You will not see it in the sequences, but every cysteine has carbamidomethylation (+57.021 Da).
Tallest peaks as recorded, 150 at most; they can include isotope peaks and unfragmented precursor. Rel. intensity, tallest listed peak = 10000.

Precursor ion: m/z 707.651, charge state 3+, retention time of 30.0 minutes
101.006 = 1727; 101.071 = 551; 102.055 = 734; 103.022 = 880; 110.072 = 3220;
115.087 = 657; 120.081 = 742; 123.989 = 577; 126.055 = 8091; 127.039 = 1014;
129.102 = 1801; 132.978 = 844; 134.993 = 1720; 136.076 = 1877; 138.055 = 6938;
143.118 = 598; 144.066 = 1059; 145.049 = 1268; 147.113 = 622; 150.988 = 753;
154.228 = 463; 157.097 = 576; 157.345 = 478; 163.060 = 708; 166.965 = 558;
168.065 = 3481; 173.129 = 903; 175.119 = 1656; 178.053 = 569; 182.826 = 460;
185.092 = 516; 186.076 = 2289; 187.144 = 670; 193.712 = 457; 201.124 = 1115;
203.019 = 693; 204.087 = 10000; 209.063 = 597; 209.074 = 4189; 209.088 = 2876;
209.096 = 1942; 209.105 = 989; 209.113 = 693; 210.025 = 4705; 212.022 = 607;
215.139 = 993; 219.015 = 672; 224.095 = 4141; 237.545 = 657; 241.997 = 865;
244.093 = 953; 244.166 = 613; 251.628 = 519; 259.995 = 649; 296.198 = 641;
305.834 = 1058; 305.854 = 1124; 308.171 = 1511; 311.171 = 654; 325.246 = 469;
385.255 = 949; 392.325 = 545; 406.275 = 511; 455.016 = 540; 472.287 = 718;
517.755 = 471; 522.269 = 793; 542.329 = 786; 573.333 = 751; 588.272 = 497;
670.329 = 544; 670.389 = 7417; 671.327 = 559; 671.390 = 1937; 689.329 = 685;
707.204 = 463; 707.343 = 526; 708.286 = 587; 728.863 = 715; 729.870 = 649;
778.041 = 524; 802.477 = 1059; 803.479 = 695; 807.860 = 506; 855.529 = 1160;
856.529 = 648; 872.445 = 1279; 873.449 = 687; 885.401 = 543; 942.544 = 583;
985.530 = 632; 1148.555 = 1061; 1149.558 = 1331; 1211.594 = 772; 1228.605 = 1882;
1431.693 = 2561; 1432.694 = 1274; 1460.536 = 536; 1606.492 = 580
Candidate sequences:
  EN[Glycan:HexNAc2Hex3]ISDPTSPLR (prob. 0.90)
PTMs: an N-glycan of composition HexNAc2Hex3 on N2
Elemental formula: C85H141N17O45
Monoisotopic mass: 2119.9267 Da
Protein: Immunoglobulin J chain (JCHAIN, P01591)
Position in protein: 70-80
Stretches of unproven order: E1-N2, S4-D5, P9-L10
Marked peaks: 175.119 -> y1+, 385.255 -> y3+, 472.287 -> y4+, 573.333 -> y5+, 670.389 -> y6+, 872.445 -> y8+, 985.530 -> y9+, 244.093 -> b2+, 102.055 -> a1+, 138.055 -> oxonium HexNAc fragment, 144.066 -> oxonium HexNAc fragment, 168.065 -> oxonium HexNAc-2H2O, 186.076 -> oxonium HexNAc-H2O, 204.087 -> oxonium HexNAc, 1228.605 -> Y0+, 1431.693 -> Y1+, 671.390 -> y6+ isotope, 873.449 -> y8+ isotope, 1432.694 -> Y1+ isotope

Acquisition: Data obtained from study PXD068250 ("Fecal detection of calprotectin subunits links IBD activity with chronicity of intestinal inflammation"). This one is from Homo sapiens. Proteolysis was carried out with trypsin. Instrument used: Orbitrap Eclipse. Fragmentation used: HCD.